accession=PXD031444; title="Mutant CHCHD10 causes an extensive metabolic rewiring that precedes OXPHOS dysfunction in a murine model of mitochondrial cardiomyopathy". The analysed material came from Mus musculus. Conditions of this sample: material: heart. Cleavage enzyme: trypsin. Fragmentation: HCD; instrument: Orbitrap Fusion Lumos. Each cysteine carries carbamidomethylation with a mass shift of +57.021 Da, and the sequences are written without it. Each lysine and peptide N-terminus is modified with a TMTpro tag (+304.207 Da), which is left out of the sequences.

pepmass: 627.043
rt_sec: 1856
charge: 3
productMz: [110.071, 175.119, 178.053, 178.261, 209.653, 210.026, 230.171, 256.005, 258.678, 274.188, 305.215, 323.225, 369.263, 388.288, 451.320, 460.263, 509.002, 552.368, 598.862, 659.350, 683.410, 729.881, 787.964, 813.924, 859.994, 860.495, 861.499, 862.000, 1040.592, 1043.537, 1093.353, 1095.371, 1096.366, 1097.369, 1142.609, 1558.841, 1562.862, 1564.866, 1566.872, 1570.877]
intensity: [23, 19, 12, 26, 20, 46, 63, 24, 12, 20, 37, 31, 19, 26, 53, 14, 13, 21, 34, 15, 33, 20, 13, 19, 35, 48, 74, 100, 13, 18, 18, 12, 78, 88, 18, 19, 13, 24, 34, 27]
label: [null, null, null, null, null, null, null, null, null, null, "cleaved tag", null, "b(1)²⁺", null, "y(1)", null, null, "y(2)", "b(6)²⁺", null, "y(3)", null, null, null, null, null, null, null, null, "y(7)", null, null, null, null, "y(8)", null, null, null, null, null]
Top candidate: KVGTSDMTK (prob. 99%)
Modified residues: only the fixed ones; Bonds covered: 5 of 8; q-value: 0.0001; Source protein: Cation-independent mannose-6-phosphate receptor (Igf2r, Q07113); Residues: 2199-2207